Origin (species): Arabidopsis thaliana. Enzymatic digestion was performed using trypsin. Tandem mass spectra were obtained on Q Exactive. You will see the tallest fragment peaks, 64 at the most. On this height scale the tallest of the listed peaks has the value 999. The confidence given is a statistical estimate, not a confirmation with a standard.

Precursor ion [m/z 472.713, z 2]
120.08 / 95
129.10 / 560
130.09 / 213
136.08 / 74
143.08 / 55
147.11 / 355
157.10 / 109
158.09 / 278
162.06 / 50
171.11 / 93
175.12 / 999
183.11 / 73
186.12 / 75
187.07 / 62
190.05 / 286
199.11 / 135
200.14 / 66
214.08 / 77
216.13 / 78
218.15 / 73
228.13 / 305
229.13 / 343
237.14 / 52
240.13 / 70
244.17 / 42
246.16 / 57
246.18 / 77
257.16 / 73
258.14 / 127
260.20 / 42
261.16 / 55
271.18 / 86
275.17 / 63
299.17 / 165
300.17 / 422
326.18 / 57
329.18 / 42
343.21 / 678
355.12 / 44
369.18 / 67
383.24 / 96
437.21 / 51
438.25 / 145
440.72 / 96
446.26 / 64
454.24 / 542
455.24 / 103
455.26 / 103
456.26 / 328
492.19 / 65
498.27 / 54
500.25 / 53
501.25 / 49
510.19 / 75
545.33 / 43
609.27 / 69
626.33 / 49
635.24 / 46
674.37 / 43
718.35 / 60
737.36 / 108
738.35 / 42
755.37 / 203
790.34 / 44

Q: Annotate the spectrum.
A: 129.10 -> y1-18, 130.09 -> y1-17, 147.11 -> y1, 162.06 -> a1, 190.05 -> b1, 246.18 -> y2, 369.18 -> y6-18^2, 383.24 -> y3, 440.72 -> precursor-64^2, 498.27 -> y4, 626.33 -> y5, 635.24 -> b5-64, 737.36 -> y6-18, 755.37 -> y6

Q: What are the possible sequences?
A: (ac)-M(ox)EQDHVK
Posterior probability: 0.99

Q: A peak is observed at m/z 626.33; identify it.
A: You are looking at y5 at m/z 626.33, which corresponds to the last 5 residues (QDHVK), charge 1+.

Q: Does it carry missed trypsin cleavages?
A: No missed sites.